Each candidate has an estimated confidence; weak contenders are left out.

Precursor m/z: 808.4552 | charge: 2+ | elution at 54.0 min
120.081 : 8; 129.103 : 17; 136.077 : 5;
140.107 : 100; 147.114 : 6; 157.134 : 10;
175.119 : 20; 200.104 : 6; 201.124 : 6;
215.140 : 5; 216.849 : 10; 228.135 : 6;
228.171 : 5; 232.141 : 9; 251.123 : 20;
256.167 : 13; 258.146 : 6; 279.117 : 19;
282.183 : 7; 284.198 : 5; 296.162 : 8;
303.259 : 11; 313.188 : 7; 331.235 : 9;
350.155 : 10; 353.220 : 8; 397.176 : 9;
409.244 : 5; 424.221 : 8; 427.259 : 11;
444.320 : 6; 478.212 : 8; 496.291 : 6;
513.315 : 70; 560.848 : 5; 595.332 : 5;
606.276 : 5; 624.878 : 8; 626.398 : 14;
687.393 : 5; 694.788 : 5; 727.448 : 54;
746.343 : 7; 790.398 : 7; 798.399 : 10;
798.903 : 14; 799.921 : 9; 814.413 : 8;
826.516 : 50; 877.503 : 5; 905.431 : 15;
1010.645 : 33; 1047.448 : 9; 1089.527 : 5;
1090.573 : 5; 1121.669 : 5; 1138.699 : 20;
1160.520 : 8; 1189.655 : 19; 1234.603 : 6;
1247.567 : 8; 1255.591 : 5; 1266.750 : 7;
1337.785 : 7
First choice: MFAQQK(prop)VTLPK(prop)GR 90%
Modifications: propionylation on K6 and propionylation on K11 | Chemical formula: C73H122N20O19S | Calculated mass: 1614.8916 Da | Backbone bonds with an ion: 10 of 12 | Protein: Replication factor C subunit 2 (RFC2, P35250) | Position in protein: 122-134 | Observed mass: 1614.896 Da | Order not shown by the fragments: M1-F2, P10-K11
Peaks accounted for:
120.081 : 8 "imm F"; 129.103 : 17 "unknown"; 136.077 : 5 "unknown";
140.107 : 100 "unknown"; 147.114 : 6 "unknown"; 157.134 : 10 "unknown";
175.119 : 20 "y1"; 200.104 : 6 "internal AQ"; 201.124 : 6 "internal VT";
215.140 : 5 "internal TL"; 216.849 : 10 "unknown"; 228.135 : 6 "unknown";
228.171 : 5 "unknown"; 232.141 : 9 "y2"; 251.123 : 20 "a2";
256.167 : 13 "unknown"; 258.146 : 6 "unknown"; 279.117 : 19 "b2";
282.183 : 7 "internal PK(prop)"; 284.198 : 5 "internal K(prop)V"; 296.162 : 8 "unknown";
303.259 : 11 "unknown"; 313.188 : 7 "internal QK(prop)"; 331.235 : 9 "unknown";
350.155 : 10 "b3"; 353.220 : 8 "unknown"; 397.176 : 9 "unknown";
409.244 : 5 "unknown"; 424.221 : 8 "unknown"; 427.259 : 11 "unknown";
444.320 : 6 "unknown"; 478.212 : 8 "b4"; 496.291 : 6 "y4-17";
513.315 : 70 "y4"; 560.848 : 5 "y9-18^2"; 595.332 : 5 "unknown";
606.276 : 5 "b5"; 624.878 : 8 "y10-18^2"; 626.398 : 14 "y5";
687.393 : 5 "unknown"; 694.788 : 5 "unknown"; 727.448 : 54 "y6";
746.343 : 7 "unknown"; 790.398 : 7 "b6"; 798.399 : 10 "unknown";
798.903 : 14 "unknown"; 799.921 : 9 "unknown"; 814.413 : 8 "unknown";
826.516 : 50 "y7"; 877.503 : 5 "unknown"; 905.431 : 15 "unknown";
1010.645 : 33 "y8"; 1047.448 : 9 "unknown"; 1089.527 : 5 "unknown";
1090.573 : 5 "unknown"; 1121.669 : 5 "y9-17"; 1138.699 : 20 "y9";
1160.520 : 8 "unknown"; 1189.655 : 19 "unknown"; 1234.603 : 6 "unknown";
1247.567 : 8 "unknown"; 1255.591 : 5 "unknown"; 1266.750 : 7 "y10";
1337.785 : 7 "y11"

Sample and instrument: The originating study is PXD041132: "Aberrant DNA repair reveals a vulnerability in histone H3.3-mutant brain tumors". The sample is from Homo sapiens. Conditions of this sample: strain: U2OS; material: cells (histone gel bands from total extract). Protease used: trypsin. Fragmentation was carried out by HCD, with Q Exactive HF as the instrument.